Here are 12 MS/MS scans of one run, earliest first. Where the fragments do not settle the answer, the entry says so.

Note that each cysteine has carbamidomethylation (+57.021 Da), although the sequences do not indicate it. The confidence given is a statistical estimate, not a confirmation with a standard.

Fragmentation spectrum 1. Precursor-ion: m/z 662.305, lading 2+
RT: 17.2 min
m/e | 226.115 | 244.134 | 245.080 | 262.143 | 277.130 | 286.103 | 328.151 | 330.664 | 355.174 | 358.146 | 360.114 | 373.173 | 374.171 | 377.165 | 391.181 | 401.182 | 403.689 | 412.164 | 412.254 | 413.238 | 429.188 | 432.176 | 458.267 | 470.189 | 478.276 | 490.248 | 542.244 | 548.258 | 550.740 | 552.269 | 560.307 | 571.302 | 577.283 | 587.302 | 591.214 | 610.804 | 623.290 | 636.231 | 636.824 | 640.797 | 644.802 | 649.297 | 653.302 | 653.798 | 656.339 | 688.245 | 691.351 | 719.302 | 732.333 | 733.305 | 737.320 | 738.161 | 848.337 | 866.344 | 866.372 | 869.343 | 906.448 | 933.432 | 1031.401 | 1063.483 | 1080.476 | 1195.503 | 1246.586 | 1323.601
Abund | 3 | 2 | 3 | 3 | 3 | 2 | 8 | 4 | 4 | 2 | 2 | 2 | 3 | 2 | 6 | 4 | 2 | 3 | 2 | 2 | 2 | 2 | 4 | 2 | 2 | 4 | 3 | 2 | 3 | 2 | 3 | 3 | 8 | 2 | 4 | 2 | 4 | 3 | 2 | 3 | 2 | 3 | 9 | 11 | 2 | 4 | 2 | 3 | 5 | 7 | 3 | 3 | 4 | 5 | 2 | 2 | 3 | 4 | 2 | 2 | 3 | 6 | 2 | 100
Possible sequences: none found

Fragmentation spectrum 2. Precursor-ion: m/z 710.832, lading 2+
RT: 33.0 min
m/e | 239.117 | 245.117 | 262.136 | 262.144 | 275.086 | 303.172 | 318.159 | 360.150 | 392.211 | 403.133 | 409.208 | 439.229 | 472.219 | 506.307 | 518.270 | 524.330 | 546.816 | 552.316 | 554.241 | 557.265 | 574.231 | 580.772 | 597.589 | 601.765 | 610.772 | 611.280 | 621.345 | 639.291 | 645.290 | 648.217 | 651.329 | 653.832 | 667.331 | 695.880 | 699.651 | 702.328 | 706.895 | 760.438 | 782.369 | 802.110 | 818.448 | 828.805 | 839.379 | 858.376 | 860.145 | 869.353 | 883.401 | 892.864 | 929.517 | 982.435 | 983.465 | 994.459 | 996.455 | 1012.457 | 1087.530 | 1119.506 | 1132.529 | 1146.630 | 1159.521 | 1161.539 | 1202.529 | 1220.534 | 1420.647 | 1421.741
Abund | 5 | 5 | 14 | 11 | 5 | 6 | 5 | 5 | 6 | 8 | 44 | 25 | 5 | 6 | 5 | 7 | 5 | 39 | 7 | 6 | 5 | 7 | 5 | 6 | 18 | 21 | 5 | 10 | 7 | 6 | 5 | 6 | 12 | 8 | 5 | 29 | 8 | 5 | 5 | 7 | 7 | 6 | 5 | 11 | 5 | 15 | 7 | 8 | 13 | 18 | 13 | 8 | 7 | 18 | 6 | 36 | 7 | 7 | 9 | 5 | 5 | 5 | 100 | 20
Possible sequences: {"SLTHLDDTEFKD": "99%"}
Chemical formula: C61H93N15O24
Fragment assignments:
m/z 245.117: y2-NH3
m/z 262.136: y2
m/z 409.208: y3
m/z 439.229: b4
m/z 552.316: b5
m/z 601.765: y10-H2O^2
m/z 610.772: y10^2
m/z 639.291: y5
m/z 667.331: b6
m/z 702.328: precursor-NH3^2
m/z 782.369: b7
m/z 869.353: y7
m/z 883.401: b8
m/z 982.435: y8
m/z 994.459: b9-H2O
m/z 1012.457: b9
m/z 1119.506: y9
m/z 1159.521: b10
m/z 1202.529: y10-H2O
m/z 1220.534: y10
m/z 1420.647: precursor

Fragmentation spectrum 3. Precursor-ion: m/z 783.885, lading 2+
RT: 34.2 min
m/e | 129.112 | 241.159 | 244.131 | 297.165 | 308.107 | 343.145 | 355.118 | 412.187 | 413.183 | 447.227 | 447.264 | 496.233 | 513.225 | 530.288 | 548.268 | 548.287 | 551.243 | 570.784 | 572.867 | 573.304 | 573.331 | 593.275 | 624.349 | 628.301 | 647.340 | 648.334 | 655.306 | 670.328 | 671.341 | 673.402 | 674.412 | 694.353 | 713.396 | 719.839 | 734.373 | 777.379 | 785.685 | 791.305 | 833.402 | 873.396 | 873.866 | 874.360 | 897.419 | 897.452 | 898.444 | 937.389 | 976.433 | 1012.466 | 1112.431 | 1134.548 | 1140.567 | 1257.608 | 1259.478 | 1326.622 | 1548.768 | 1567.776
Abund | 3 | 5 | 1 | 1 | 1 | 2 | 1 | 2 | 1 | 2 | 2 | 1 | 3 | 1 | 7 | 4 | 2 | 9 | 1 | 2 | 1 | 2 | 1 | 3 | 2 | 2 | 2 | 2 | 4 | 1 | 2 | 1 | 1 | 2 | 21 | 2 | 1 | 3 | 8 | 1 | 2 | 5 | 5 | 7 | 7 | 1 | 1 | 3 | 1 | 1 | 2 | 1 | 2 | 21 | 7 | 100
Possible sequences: {"(+27.99)-IVADKDYSVTANSR": "85%", "none of these": "15%"}
Chemical formula: C66H107N19O25
Fragment assignments:
m/z 129.112: imm. R
m/z 241.159: b2
m/z 447.227: y4
m/z 548.287: y5
m/z 570.784: y10^2
m/z 628.301: y11^2
m/z 647.340: y6
m/z 655.306: y12-NH3^2
m/z 670.328: b6
m/z 734.373: y7
m/z 833.402: b7
m/z 897.452: y8
m/z 1012.466: y9
m/z 1140.567: y10
m/z 1326.622: y12

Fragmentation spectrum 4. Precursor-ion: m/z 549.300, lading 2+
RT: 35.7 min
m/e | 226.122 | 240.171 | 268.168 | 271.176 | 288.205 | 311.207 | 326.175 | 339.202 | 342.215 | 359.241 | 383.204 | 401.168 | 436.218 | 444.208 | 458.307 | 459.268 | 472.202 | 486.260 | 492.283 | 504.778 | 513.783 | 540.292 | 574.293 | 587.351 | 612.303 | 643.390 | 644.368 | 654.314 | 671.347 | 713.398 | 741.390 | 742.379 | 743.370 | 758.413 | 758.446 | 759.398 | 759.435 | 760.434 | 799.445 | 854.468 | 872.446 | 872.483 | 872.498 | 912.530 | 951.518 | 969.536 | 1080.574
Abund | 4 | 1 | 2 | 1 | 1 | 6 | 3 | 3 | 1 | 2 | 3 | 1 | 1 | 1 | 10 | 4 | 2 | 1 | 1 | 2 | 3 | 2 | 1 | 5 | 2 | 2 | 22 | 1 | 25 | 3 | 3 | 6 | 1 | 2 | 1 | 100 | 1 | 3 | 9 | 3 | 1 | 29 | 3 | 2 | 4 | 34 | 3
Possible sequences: {"AGPLN(+0.98)GEVALR": "99%"}
Chemical formula: C47H80N14O16
Fragment assignments:
m/z 268.168: int. GPL
m/z 271.176: y2-NH3
m/z 288.205: y2
m/z 311.207: a4
m/z 339.202: b4
m/z 342.215: y3-NH3
m/z 359.241: y3
m/z 401.168: int. N(+0.98)GEV
m/z 436.218: b5-H2O
m/z 458.307: y4
m/z 504.778: y10-H2O^2
m/z 513.783: y10^2
m/z 540.292: precursor-H2O^2
m/z 587.351: y5
m/z 644.368: y6
m/z 741.390: y7-H2O
m/z 742.379: y7-NH3
m/z 759.398: y7
m/z 854.468: y8-H2O
m/z 872.483: y8
m/z 951.518: y9-H2O
m/z 969.536: y9

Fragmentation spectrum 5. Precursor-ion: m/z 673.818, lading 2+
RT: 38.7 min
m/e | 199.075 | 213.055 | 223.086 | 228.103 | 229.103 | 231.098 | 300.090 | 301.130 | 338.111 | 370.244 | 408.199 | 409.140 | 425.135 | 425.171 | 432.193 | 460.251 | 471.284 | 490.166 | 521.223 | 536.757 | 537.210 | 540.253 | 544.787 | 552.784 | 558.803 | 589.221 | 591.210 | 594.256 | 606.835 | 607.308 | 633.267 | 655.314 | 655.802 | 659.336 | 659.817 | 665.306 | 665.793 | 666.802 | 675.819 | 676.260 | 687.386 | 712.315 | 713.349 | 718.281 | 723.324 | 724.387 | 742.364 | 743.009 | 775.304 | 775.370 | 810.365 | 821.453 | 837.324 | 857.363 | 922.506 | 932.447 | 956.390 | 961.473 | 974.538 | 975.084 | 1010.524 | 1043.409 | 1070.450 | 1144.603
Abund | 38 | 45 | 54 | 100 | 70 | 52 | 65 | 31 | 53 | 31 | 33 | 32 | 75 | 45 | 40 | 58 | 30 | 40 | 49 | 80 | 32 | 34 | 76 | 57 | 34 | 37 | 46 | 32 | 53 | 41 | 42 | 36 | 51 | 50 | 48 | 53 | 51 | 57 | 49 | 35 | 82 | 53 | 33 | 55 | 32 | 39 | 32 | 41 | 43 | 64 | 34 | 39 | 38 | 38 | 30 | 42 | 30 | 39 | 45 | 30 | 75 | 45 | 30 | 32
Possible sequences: {"(+27.99)-HGDSTTLDTMLK": "30%", "none of these": "70%"}
Fragment assignments:
m/z 223.086: b2
m/z 338.111: b3
m/z 425.135: b4
m/z 607.308: y5
m/z 665.306: precursor-NH3^2
m/z 821.453: y7
m/z 837.324: b8-H2O
m/z 922.506: y8
m/z 956.390: b9

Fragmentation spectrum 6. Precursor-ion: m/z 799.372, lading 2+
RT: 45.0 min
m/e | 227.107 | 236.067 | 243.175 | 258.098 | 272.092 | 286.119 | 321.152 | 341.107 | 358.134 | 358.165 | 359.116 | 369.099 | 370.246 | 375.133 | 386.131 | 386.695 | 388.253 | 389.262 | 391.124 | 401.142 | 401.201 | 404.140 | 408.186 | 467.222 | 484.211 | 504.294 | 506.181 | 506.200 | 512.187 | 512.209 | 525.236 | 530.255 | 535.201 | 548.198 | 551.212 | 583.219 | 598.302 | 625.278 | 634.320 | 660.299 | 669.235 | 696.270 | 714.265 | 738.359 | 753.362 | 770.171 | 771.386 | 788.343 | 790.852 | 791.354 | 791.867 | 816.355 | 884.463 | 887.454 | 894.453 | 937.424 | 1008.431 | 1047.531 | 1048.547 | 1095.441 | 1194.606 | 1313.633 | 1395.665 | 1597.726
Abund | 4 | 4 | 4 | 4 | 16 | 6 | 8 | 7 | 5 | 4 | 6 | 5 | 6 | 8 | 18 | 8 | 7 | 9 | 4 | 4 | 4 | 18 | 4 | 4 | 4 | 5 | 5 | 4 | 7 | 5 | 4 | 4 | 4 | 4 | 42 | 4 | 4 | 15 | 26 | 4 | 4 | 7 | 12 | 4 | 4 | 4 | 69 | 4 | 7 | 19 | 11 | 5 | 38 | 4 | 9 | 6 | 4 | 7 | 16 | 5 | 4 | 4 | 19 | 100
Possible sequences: {"DSSNFYLHMN(+0.98)QLK": "98%"}
Chemical formula: C70H104N18O23S
Fragment assignments:
m/z 243.175: y2-NH3
m/z 272.092: b3-H2O
m/z 370.246: y3-H2O
m/z 375.133: int. MN(+0.98)Q
m/z 386.131: b4-H2O
m/z 388.253: y3
m/z 404.140: b4
m/z 512.187: int. HMN(+0.98)Q
m/z 512.209: int. SNFY
m/z 551.212: b5
m/z 634.320: y5
m/z 696.270: b6-H2O
m/z 714.265: b6
m/z 771.386: y6
m/z 790.852: precursor-NH3^2
m/z 884.463: y7
m/z 1047.531: y8
m/z 1095.441: b9
m/z 1194.606: y9
m/z 1395.665: y11
m/z 1597.726: precursor

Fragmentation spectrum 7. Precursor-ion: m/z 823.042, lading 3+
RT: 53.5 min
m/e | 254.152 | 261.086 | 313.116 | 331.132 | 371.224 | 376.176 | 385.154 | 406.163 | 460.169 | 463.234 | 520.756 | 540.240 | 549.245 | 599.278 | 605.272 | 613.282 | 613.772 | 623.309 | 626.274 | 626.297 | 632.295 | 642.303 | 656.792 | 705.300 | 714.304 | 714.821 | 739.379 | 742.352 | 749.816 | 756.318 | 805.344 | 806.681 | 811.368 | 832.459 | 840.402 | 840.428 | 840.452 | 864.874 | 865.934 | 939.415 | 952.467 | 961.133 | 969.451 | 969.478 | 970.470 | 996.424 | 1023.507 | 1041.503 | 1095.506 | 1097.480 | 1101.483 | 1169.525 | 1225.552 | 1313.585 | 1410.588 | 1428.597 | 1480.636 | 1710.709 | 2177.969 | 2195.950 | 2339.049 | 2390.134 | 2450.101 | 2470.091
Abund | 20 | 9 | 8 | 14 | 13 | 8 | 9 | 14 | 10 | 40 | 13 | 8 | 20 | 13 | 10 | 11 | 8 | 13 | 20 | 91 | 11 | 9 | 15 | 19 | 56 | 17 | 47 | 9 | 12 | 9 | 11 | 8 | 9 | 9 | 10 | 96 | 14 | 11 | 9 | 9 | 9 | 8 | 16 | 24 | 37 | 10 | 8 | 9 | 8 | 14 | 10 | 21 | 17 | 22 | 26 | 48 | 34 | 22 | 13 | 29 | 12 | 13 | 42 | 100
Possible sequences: no reliable match

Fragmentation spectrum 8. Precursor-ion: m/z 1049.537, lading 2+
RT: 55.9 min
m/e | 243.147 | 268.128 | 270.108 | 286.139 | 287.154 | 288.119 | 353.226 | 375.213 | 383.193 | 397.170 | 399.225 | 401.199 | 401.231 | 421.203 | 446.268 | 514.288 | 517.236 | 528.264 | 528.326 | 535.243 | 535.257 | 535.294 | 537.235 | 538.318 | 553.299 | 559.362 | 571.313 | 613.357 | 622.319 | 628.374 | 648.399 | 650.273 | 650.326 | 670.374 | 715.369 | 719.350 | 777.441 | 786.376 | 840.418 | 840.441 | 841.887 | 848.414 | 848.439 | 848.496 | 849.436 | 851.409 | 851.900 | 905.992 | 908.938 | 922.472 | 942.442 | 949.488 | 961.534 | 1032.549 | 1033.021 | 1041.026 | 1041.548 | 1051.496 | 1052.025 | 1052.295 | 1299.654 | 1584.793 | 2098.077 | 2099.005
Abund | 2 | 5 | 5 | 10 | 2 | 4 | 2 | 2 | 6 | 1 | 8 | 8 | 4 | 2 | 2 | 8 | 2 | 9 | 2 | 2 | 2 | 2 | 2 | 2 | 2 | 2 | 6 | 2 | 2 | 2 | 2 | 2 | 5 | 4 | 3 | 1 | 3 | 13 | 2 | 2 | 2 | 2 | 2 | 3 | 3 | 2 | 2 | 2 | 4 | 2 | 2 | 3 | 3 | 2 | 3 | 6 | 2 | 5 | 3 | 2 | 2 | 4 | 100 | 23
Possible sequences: {"(+27.99)-TASLIGVEGGHSIDSSLGTLR": "60%", "(+27.99)-TASLIGVEGGHSLDSSLGTLR": "30%"}
These differ only by I and L, which have the same mass.
Fragment assignments for the first candidate:
m/z 268.128: int. GVE-H2O
m/z 270.108: b3-H2O
m/z 286.139: int. GVE
m/z 288.119: b3
m/z 383.193: b4-H2O
m/z 401.199: b4
m/z 446.268: y4
m/z 514.288: b5
m/z 553.299: b6-H2O
m/z 559.362: y5
m/z 571.313: b6
m/z 628.374: y6-H2O
m/z 650.326: y13^2
m/z 670.374: b7
m/z 840.441: y17-H2O^2
m/z 848.439: y8
m/z 849.436: y17^2
m/z 905.992: y18^2
m/z 949.488: y19^2
m/z 961.534: y9
m/z 1041.026: precursor-NH3^2
m/z 1299.654: y13
m/z 1584.793: y16
m/z 2098.077: precursor

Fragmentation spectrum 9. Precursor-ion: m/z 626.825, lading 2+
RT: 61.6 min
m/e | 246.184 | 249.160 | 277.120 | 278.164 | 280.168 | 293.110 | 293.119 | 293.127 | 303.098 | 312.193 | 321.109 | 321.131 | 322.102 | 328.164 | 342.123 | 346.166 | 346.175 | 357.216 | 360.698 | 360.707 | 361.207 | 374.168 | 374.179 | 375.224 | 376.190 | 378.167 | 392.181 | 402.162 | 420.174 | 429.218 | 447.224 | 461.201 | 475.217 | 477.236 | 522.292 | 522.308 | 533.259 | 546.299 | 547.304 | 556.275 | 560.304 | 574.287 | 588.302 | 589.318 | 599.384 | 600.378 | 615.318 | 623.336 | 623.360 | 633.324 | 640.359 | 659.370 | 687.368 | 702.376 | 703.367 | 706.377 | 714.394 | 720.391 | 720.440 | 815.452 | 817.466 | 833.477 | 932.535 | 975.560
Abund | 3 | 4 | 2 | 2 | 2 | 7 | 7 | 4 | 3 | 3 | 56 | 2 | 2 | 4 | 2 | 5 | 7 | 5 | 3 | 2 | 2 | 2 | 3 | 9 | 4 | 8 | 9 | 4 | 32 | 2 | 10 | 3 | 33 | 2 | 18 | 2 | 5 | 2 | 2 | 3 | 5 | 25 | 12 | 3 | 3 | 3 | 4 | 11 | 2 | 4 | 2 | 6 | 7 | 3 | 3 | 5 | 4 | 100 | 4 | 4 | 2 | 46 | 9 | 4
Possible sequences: {"(+27.99)-EYVLPTFEVK": "90%"}
Chemical formula: C60H89N11O18
Fragment assignments:
m/z 246.184: y2
m/z 277.120: int. FE
m/z 293.110: a2
m/z 303.098: b2-H2O
m/z 312.193: int. LPT
m/z 321.109: b2
m/z 328.164: int. PTF-H2O
m/z 346.175: int. PTF
m/z 357.216: y3-H2O
m/z 360.698: y6^2
m/z 375.224: y3
m/z 378.167: int. TFE
m/z 392.181: a3
m/z 402.162: b3-H2O
m/z 420.174: b3
m/z 475.217: int. PTFE
m/z 477.236: int. TFEV
m/z 522.292: y4
m/z 533.259: b4
m/z 574.287: int. PTFEV
m/z 623.336: y5
m/z 702.376: y6-H2O
m/z 703.367: y6-NH3
m/z 720.391: y6
m/z 815.452: y7-H2O
m/z 833.477: y7
m/z 932.535: y8

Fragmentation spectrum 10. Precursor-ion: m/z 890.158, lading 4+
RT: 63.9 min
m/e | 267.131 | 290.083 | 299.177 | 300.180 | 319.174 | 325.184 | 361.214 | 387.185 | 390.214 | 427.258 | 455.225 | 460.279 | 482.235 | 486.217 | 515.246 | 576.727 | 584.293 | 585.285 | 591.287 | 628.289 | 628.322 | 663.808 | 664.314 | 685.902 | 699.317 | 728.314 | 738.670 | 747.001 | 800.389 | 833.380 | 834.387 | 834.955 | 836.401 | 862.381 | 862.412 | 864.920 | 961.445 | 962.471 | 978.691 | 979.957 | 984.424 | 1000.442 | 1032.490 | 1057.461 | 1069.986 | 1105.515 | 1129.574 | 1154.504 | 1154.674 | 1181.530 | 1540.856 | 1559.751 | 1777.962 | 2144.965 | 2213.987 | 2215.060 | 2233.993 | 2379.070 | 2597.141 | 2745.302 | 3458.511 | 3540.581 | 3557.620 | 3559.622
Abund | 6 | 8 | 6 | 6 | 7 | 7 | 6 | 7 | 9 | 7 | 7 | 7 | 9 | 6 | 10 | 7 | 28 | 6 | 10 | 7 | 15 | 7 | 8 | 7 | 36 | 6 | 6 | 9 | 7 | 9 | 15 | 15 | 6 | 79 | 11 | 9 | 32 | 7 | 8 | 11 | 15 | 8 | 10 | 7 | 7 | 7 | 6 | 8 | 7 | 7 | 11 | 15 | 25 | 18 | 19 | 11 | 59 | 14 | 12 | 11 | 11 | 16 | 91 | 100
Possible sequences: unidentified

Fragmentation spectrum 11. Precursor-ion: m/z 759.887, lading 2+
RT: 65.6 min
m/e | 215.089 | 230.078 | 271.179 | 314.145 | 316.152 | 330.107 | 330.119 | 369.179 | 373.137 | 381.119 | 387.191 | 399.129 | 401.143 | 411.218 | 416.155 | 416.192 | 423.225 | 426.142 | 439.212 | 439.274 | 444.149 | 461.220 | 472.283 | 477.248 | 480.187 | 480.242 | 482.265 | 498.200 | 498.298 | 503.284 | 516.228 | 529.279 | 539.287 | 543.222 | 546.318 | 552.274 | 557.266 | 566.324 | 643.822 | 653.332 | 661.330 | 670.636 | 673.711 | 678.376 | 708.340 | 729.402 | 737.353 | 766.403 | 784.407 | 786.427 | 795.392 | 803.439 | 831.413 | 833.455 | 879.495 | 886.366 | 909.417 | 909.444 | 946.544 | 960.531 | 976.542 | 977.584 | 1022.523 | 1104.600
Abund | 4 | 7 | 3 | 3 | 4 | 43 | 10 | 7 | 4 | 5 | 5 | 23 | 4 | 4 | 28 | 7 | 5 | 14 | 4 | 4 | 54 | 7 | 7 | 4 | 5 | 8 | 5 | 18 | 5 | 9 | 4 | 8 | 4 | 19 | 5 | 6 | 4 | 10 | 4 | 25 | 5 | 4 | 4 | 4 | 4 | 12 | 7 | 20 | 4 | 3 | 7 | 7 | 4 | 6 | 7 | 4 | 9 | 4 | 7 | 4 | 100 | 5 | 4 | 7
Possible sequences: {"(+27.99)-WDNVPILNQYTK": "90%"}
Chemical formula: C70H103N17O21
Fragment assignments:
m/z 230.078: int. DN
m/z 330.107: b2
m/z 411.218: y3
m/z 416.155: a3
m/z 426.142: b3-H2O
m/z 444.149: b3
m/z 539.287: y4
m/z 543.222: b4
m/z 566.324: int. PILNQ
m/z 653.332: y5
m/z 766.403: y6
m/z 879.495: y7
m/z 976.542: y8

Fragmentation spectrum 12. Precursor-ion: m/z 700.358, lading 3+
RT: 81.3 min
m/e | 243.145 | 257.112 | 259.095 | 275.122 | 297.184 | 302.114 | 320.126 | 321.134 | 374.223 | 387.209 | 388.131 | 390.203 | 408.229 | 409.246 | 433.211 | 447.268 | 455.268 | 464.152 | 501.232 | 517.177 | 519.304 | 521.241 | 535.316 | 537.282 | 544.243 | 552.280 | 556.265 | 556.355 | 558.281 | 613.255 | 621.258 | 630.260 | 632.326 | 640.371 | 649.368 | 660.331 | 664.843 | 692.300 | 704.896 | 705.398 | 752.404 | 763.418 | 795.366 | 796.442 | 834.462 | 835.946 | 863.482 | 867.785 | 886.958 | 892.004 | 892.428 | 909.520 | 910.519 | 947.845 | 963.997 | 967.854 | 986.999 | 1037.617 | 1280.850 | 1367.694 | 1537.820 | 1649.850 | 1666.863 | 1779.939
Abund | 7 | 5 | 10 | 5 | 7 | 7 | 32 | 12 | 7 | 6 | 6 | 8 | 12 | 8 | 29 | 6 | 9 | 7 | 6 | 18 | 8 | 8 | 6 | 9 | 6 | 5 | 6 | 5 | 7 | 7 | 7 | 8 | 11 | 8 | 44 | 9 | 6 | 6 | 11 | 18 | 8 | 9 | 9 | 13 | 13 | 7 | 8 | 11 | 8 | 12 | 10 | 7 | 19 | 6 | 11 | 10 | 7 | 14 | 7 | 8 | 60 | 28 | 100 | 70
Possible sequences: {"(+27.99)-SGFIEEEELKLFLQNFK": "65%", "S(+27.99)GFIEEEELKLFLQNFK": "15%", "none of these": "20%"}
Too few site-determining ions to place the modification firmly.
Fragment assignments for the first candidate:
m/z 259.095: int. EE
m/z 302.114: b3-H2O
m/z 320.126: b3
m/z 390.203: y6-NH3^2
m/z 408.229: y3
m/z 433.211: b4
m/z 455.268: y7^2
m/z 517.177: int. EEEE
m/z 519.304: y8^2
m/z 544.243: b5-H2O
m/z 640.371: y10^2
m/z 649.368: y5
m/z 704.896: y11^2
m/z 705.398: y11^2 iso1
m/z 796.442: y6
m/z 909.520: y7
m/z 963.997: y15^2
m/z 1037.617: y8
m/z 1537.820: y12
m/z 1649.850: y13-NH3
m/z 1666.863: y13
m/z 1779.939: y14

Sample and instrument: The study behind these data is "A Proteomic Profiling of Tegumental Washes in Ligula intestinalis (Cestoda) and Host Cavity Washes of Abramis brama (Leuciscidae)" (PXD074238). Washes in PBS with protease inhibitors; SDS lysis, TCEP reduction, chloroacetamide alkylation, S-Trap trypsin digestion; nano-LC on Aurora C18 column, 70-min gradient; timsTOF Pro positive-mode DDA-PASEF. Conditions of this sample: extract: PBS wash with protease inhibitors. Protease: trypsin. The mass spectrometer used for acquisition was timsTOF Pro.